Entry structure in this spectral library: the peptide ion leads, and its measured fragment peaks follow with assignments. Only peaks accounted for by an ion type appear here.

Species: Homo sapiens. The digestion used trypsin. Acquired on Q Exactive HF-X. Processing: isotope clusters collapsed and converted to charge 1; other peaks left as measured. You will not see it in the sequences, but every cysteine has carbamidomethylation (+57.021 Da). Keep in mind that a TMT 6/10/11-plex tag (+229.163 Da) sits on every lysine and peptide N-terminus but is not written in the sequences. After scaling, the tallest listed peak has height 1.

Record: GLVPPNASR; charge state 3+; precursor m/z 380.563
<peaks>
158.09, 0.072 "y1-NH3"
175.12, 0.159 "y1"
230.17, 0.535 "whole tag"
283.14, 0.086 "internal PNA"
287.19, 0.462 "b1"
333.19, 0.088 "y3"
372.28, 0.418 "a2"
400.28, 1.000 "b2"
430.20, 0.068 "y4-NH3"
447.23, 0.196 "y4"
471.35, 0.246 "a3"
499.34, 0.651 "b3"
527.26, 0.121 "y5-NH3"
544.28, 0.833 "y5"
641.34, 0.200 "y6"
</peaks>
ID confidence: confident

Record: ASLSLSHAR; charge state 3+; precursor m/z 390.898
<peaks>
110.07, 0.911 "immonium H"
158.09, 0.118 "y1-NH3"
175.12, 0.609 "y1"
192.11, 0.249 "y3²⁺"
209.10, 0.092 "internal HA"
225.10, 0.358 "internal SH"
230.17, 0.538 "whole tag"
235.63, 0.144 "y4²⁺"
246.16, 0.342 "y2"
296.14, 0.107 "internal SHA"
301.21, 0.293 "b1"
360.24, 0.180 "a2"
366.19, 0.104 "y3-NH3"
370.23, 0.106 "b2-H2O"
383.22, 0.344 "y3"
388.24, 1.000 "b2"
453.22, 0.096 "y4-NH3"
470.25, 0.892 "y4"
473.33, 0.263 "a3"
483.31, 0.090 "b3-H2O"
501.32, 0.645 "b3"
560.36, 0.150 "a4"
570.34, 0.341 "b4-H2O"
583.33, 0.226 "y5"
588.36, 0.667 "b4"
670.36, 0.173 "y6"
</peaks>
ID confidence: confident

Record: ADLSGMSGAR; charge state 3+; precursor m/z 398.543
<peaks>
104.05, 0.250 "immonium M"
112.09, 0.036 "immonium R-NH3"
145.06, 0.052 "internal SG"
158.09, 0.117 "y1-NH3"
175.12, 0.205 "y1"
216.10, 0.027 "internal SGA"
229.13, 0.059 "y2-NH3"
230.17, 0.126 "whole tag"
246.16, 0.032 "y2"
273.21, 0.036 "a1"
286.15, 0.059 "y3-NH3"
301.21, 0.079 "b1"
303.18, 0.195 "y3"
372.20, 0.030 "y4-H2O"
373.18, 0.066 "y4-NH3"
390.21, 0.638 "y4"
416.23, 1.000 "b2"
501.32, 0.070 "a3"
521.25, 0.102 "y5"
529.32, 0.228 "b3"
560.26, 0.023 "y6-H2O"
578.27, 0.224 "y6"
588.36, 0.035 "a4"
598.34, 0.113 "b4-H2O"
616.35, 0.148 "b4"
645.38, 0.031 "a5"
655.36, 0.066 "b5-H2O"
665.30, 0.039 "y7"
673.37, 0.228 "b5"
</peaks>
ID confidence: confident

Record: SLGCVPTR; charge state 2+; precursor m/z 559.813
<peaks>
112.09, 0.062 "immonium R-NH3"
158.09, 0.105 "y1-NH3"
175.12, 0.462 "y1"
230.17, 0.911 "whole tag"
317.20, 0.086 "b1"
356.19, 0.146 "y3-NH3"
373.22, 0.083 "y3"
430.29, 0.060 "b2"
647.34, 0.193 "b4"
718.41, 0.070 "a5"
746.41, 0.102 "b5"
802.43, 0.060 "y7"
1118.62, 1.000 "prec"
</peaks>
ID confidence: confident